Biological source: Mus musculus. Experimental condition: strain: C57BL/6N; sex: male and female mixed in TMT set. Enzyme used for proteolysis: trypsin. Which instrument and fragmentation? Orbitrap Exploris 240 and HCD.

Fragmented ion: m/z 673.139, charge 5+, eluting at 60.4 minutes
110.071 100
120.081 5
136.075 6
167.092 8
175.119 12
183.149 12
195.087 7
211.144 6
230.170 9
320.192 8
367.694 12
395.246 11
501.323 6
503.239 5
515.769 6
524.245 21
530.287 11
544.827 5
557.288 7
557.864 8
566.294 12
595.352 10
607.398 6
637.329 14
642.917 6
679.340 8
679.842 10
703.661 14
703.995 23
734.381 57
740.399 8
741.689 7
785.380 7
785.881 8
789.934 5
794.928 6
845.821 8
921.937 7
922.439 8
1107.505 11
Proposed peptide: HGSK[TMT6plex]PMYTPEPDIC[Carbamidomethyl]HELLGHVPLFSDR
Match probability: 0.90
Other contenders: none close
Modifications: a TMT 6/10/11-plex tag on K4 and carbamidomethylation on C14 | Calculated monoisotopic mass: 3360.6586 Da | Backbone bonds with an ion: 12 of 26 | Source protein: Phenylalanine-4-hydroxylase (Pah, P16331) | Residues: 271-297 | Neutral mass: 3360.659 Da | Residues the ladder does not order: H1-G2, S3-K4, P5-Y7, P9-E10, P11-D12, I13-C14, H15-E16, L17-V21, F24-D26
Matched peaks:
110.071 → H immonium
734.381 → y6
703.995 → b16(3+) isotope
524.245 → y4
703.661 → b16(3+)
637.329 → y5
175.119 → y1
566.294 → b8(2+)
367.694 → y6(2+)
183.149 → PL-CO internal
679.842 → b10(2+) isotope
230.170 → intact tag
679.340 → b10(2+)
320.192 → b4(2+)
922.439 → b14(2+) isotope
785.881 → b12(2+) isotope
167.092 → a2
785.380 → b12(2+)
557.288 → b8-H2O(2+)
921.937 → b14(2+)
195.087 → b2
515.769 → b7(2+)
211.144 → PL internal
136.075 → Y immonium
120.081 → F immonium